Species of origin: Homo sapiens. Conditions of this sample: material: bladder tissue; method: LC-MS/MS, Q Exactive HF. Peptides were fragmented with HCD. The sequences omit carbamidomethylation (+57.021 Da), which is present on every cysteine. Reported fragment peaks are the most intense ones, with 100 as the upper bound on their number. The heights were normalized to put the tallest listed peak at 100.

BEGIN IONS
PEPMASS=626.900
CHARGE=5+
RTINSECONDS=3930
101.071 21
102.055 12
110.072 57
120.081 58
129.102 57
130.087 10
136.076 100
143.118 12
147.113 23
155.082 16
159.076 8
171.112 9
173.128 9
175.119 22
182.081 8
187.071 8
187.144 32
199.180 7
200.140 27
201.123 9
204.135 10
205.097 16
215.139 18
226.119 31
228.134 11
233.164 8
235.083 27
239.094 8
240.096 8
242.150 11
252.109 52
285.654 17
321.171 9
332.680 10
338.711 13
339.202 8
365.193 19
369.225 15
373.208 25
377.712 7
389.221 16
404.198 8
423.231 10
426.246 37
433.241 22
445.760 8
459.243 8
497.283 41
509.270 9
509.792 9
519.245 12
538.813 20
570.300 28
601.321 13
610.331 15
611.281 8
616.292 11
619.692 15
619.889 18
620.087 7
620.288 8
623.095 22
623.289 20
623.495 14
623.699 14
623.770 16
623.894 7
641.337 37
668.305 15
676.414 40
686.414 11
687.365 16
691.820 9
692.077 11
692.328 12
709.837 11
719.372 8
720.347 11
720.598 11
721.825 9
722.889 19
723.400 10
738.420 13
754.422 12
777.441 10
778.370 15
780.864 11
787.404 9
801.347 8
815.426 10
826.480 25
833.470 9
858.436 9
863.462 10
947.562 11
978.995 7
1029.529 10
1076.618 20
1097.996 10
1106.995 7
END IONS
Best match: HLGSYECKLCLTLHNNEGSYLAHTQGK
How sure: fairly confident, 90%
Could also be: none in contention
Elemental formula: C134H208N40O43S2; Calculated mass: 3129.4760 Da; Bonds covered: 9 of 26; Precursor neutral mass: 3129.464 Da
Fragment assignments: 136.076 (immonium Y), 110.072 (immonium H), 129.102 (y1-H2O), 641.337 (y6), 570.300 (y5), 147.113 (y1), 433.241 (y4), 101.071 (immonium Q), 365.193 (LHN internal), 285.654 (y5++), 778.370 (y14++), 623.495 (precursor-NH3^5), 623.699 (precursor-NH3^5 13C), 519.245 (y14+++), 754.422 (y7), 102.055 (immonium E), 709.837 (y13++), 204.135 (y2), 130.087 (y1-NH3), 321.171 (y6++), 459.243 (y8++), 623.894 (precursor-NH3^5 13C2), 377.712 (y7++)